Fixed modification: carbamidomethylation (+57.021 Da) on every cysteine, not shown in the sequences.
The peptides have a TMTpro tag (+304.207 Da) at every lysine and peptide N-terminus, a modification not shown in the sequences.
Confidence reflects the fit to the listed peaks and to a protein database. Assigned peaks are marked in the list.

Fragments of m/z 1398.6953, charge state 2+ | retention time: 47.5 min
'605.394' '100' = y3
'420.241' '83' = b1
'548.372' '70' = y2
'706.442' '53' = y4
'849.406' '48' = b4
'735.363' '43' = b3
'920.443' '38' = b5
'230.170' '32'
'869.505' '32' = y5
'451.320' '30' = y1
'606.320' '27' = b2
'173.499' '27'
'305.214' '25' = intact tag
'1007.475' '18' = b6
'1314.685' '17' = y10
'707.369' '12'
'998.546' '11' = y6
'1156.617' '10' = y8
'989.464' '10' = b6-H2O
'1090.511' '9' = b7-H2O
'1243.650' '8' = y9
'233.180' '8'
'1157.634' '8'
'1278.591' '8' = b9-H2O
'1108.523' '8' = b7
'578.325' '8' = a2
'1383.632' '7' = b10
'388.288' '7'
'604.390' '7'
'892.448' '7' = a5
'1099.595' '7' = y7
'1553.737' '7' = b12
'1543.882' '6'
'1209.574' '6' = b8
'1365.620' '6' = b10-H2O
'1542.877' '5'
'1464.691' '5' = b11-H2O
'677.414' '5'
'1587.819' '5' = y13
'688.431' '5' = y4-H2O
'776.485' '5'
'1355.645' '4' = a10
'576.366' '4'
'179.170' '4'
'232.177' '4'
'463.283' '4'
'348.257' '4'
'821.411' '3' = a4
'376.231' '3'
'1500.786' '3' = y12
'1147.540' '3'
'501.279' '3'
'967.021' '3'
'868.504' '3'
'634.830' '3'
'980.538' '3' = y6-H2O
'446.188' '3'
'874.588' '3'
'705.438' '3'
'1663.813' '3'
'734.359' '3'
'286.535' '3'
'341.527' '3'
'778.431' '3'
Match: DWENASTTSSVASGTEYTGPK (secure)
Share of listed intensity explained: 80%
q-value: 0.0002

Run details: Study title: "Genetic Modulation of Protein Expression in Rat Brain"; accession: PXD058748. Material from Rattus norvegicus was analysed. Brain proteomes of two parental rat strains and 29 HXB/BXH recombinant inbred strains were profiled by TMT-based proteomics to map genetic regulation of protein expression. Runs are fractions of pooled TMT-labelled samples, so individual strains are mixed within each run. Conditions of this sample: material: whole brain. For digestion, trypsin was used. The measurements used Orbitrap Fusion as the mass spectrometer and HCD for fragmentation.